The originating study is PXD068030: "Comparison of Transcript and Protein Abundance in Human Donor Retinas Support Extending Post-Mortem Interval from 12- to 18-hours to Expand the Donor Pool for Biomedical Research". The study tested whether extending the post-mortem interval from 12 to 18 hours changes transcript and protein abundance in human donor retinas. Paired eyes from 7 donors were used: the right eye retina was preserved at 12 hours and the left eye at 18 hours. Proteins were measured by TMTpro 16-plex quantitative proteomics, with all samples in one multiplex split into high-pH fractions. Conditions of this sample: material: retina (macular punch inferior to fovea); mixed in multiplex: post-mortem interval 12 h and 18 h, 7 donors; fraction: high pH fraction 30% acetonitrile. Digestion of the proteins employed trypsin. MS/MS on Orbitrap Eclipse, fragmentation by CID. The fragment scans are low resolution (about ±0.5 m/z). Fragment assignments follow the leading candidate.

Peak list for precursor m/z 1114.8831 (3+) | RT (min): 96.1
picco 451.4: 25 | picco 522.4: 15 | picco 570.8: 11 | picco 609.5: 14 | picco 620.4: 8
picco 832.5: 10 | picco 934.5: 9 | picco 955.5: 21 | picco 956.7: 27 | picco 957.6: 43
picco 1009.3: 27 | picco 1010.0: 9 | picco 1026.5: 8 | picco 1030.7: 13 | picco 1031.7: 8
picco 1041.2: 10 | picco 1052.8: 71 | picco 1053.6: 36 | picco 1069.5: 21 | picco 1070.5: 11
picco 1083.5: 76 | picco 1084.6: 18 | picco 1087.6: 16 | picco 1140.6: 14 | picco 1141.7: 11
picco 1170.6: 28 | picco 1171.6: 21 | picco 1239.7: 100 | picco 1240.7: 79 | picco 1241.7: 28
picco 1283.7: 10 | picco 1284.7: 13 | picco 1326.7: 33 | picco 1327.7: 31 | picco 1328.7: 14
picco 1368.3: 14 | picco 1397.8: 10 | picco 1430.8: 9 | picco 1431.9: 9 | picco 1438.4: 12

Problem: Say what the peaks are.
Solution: b9 = 1239.7 | b9 13C = 1240.7 | y8 = 1083.5 | y17++ = 1052.8 | b10 = 1326.7 | b10 13C = 1327.7 | y9 = 1170.6 | y16++ = 1009.3 | y1 = 451.4 | y6 = 955.5 | b7 = 1069.5 | y9 13C = 1171.6 | y8 13C = 1084.6 | y2 = 522.4 | b8 = 1140.6 | y3 = 609.5 | b16++ = 1030.7 | b8 13C = 1141.7 | b8++ = 570.8 | b7 13C = 1070.5 | y10 = 1283.7 | y24-H2O++ = 1431.9 | y11 = 1430.8 | b9++ = 620.4 | y7 = 1026.5

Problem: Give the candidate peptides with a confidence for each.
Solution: (+304.21)-TGDC(+57.02)MSLAVSPDFNLFISGAC(+57.02)DASAK(+304.21)
Confidence: 99%

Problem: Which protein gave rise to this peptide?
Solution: Guanine nucleotide-binding protein G(I)/G(S)/G(T) subunit beta-3 (GNB3, P16520), residues 184 to 209.

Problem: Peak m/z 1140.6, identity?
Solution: m/z 1140.6 is identified as b8, representing the first 8 residues (TGDCMSLA), charge 1+.

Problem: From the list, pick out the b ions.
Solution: b7, b8, b9, b10 and b16.

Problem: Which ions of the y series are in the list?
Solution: y1, y2, y3, y6, y7, y8, y9, y10, y11, y16 and y17.